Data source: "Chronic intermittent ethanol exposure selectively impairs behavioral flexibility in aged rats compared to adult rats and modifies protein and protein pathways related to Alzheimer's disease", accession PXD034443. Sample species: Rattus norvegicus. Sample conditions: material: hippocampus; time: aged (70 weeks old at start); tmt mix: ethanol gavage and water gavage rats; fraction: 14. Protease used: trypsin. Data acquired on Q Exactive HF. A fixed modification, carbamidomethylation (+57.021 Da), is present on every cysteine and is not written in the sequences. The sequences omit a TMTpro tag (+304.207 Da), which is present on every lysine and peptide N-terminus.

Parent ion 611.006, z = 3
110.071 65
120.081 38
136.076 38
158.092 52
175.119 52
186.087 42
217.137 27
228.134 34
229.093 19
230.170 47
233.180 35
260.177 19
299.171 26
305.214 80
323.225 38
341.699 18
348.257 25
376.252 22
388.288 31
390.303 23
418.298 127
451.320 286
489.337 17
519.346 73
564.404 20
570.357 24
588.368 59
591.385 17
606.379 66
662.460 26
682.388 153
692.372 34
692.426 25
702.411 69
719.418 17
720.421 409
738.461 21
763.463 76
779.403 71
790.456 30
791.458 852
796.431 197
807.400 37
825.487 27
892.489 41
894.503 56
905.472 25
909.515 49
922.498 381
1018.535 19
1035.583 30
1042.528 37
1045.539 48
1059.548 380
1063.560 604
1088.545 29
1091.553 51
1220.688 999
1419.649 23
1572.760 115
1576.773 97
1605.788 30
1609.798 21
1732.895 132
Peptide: ITSNAMINACK (confidence 99%)
Mods: only the fixed ones
Formula: C65[13C]14H137N17[15N]4O23S2
Explained intensity: 50%
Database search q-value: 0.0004
From protein: Oxysterol-binding protein (Osbp2, D3ZHG4)
Position in protein: 348-358
Species: Rattus norvegicus
Precursor neutral mass: 1829.996 Da
Stretches of unproven order: A9-C10
Fragment matches: 158.092 (internal NA-CO), 186.087 (internal NA), 228.134 (internal IN), 299.171 (internal INA), 305.214 (cleaved tag), 341.699 (y3^2+), 390.303 (a1), 418.298 (b1), 451.320 (y1), 519.346 (b2), 588.368 (b3-H2O), 606.379 (b3), 682.388 (y3), 692.426 (a4), 702.411 (b4-H2O), 720.421 (b4), 763.463 (a5), 779.403 (y4-NH3), 791.458 (b5), 796.431 (y4), 892.489 (y5-NH3), 894.503 (a6), 905.472 (b6-NH3), 909.515 (y5), 922.498 (b6), 1035.583 (b7)